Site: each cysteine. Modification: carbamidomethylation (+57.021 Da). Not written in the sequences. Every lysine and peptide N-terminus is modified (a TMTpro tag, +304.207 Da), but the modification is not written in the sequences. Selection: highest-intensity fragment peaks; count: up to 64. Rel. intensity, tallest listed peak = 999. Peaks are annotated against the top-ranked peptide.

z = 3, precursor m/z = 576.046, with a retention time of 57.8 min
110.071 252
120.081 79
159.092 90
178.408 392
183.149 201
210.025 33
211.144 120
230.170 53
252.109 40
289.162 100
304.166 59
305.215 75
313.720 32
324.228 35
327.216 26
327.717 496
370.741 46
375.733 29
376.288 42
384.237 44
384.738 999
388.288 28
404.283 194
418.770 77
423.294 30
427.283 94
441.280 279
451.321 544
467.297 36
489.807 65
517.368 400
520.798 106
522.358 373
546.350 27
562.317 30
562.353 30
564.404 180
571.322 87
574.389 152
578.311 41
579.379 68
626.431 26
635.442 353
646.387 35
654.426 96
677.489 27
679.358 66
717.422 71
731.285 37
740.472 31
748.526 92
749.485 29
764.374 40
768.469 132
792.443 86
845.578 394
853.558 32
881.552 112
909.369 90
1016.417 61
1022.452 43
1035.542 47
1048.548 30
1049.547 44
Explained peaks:
mz,ion
451.321,y1+ +K
522.358,y2+ +A
635.442,y3+ +I
748.526,y4+ +I
845.578,y5+ +P
423.294,y5++
404.283,b1+ +V
517.368,b2+ +I
654.426,b3+ +H
327.717,b3++
768.469,b4+ +N
384.738,b4++
881.552,b5+ +L
441.280,b5++
489.807,b6++ +P
546.350,b7++ +I
375.733,b4-H2O++
376.288,a1+
626.431,a3+
740.472,a4+
853.558,a5+
183.149,internal-LP-CO
211.144,internal-LP
252.109,internal-HN
324.228,internal-LPI
110.071,immonium H
305.215,tag ion
Likeliest peptide: VIHNLPIIAK
Match probability: 0.99
Modified residues: only the fixed ones | Calculated mass: 1725.1162 Da | Matched intensity: 68% | Bonds covered: 9 of 9 | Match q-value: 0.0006 | Source protein: Selenide, water dikinase 2 (SEPHS2, Q99611) | Residues: 340-349 | Taxon: Homo sapiens | Observed mass: 1725.116 Da | Termini: one end was not made by the enzyme | Stretches of unproven order: none

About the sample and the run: Species: Homo sapiens. Conditions of this sample: strain: HCT116; material: cell lysate; extract: soluble fraction after 48-58 °C heat gradient; multiplexed treatments: water control, O-acetyl-ADP-ribose, ADP-ribose, nicotinamide, NAD, AMP (1 mM each). Enzymatic digestion was performed using trypsin. Acquisition details: instrument Orbitrap Fusion Lumos, fragmentation HCD.